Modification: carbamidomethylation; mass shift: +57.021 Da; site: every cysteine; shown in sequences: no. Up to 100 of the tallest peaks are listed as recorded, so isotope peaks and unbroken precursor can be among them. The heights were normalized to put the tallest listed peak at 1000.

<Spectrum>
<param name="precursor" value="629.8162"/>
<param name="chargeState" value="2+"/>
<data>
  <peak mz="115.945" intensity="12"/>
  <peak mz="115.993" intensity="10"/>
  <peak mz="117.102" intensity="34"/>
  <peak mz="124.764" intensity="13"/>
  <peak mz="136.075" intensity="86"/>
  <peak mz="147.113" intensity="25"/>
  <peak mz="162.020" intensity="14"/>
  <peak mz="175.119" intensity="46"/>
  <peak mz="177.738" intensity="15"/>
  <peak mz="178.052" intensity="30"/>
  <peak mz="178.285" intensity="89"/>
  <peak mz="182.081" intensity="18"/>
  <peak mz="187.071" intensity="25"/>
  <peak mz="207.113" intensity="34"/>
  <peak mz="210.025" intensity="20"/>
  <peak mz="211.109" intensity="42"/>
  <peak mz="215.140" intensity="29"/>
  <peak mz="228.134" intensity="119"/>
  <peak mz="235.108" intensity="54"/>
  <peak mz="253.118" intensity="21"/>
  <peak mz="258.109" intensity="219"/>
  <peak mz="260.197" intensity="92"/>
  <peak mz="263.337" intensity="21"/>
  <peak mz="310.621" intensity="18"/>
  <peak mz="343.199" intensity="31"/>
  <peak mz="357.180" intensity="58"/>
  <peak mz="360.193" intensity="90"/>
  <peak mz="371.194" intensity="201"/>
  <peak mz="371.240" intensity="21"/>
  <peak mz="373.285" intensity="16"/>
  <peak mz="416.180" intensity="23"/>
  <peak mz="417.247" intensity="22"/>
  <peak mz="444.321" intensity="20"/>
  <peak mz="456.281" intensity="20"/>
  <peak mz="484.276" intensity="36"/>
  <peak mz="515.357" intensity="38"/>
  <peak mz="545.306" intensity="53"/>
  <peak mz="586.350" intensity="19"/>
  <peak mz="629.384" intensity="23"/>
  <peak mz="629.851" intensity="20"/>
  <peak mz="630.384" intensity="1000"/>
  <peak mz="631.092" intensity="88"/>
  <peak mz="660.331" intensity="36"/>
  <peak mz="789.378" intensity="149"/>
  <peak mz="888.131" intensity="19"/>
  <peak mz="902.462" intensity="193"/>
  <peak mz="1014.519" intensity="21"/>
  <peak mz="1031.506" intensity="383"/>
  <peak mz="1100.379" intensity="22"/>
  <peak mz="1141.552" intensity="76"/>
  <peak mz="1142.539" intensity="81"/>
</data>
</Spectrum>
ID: VQELEDQLER (99%)
Modifications: none | Theoretical neutral mass: 1257.6201 Da | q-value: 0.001 | Source protein: Formin-like protein (Frl, Q9VUC6) | Position in protein: 492-501 | Protein's organism: Drosophila melanogaster
Peak annotations:
ion	m/z
y(8)	1031.506
int QE	258.109
int QEL	371.194
y(7)	902.462
y(6)	789.378
b(2)	228.134
y(9)-NH3	1142.539
y(9)-H2O	1141.552
b(3)	357.180
y(4)	545.306
y(1)	175.119
b(2)-NH3	211.109
y(5)	660.331
y(3)	417.247

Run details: Derived from Drosophila melanogaster. The study identifies proteins that bind Vha68-3 in Drosophila S2 cells. HA-tagged Vha68-3 was expressed and immunoprecipitated with anti-HA beads, and bound proteins were identified by label-free LC-MS/MS and compared with a control immunoprecipitation. The sample: strain: S2 cell line; material: cells; extract: anti-HA immunoprecipitate, in-gel digest. Protease for the digest: trypsin. MS instrument: Orbitrap Fusion Lumos. The peak lists were processed by MaxQuant, which moves fragments of known charge to their 1+ m/z.